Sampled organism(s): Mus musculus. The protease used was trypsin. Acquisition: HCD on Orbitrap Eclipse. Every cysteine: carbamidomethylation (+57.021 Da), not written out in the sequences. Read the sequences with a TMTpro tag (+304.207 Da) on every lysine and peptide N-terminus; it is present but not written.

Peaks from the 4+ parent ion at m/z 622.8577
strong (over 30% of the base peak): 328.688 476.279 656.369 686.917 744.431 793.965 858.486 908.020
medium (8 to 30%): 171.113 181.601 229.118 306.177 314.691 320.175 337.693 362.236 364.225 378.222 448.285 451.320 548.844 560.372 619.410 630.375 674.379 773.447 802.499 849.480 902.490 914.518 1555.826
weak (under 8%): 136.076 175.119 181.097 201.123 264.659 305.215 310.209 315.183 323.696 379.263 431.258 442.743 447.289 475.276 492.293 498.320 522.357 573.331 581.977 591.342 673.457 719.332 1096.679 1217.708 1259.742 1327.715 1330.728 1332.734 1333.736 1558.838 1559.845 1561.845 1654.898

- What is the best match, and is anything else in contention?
  GNPTVEVDLYTAKGLFR 99%

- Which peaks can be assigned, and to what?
  136.076: immonium Y, 171.113: internal GL, 175.119: y1, 201.123: internal TV, 229.118: internal VE, 305.215: cleaved tag, 362.236: b1, 448.285: a2, 476.279: b2, 492.293: y4, 498.320: y6++, 548.844: y7++, 573.331: b3, 630.375: y8++, 656.369: b4-H2O, 674.379: b4, 686.917: y9++, 744.431: y10++, 773.447: b5, 793.965: y11++, 849.480: y12-H2O++, 858.486: y12++, 902.490: b6, 908.020: y13++, 1096.679: y7, 1259.742: y8

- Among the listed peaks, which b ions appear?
  b1, b2, b3, b4, b5 and b6.

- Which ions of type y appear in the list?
  y1, y4, y6, y7, y8, y9, y10, y11, y12 and y13.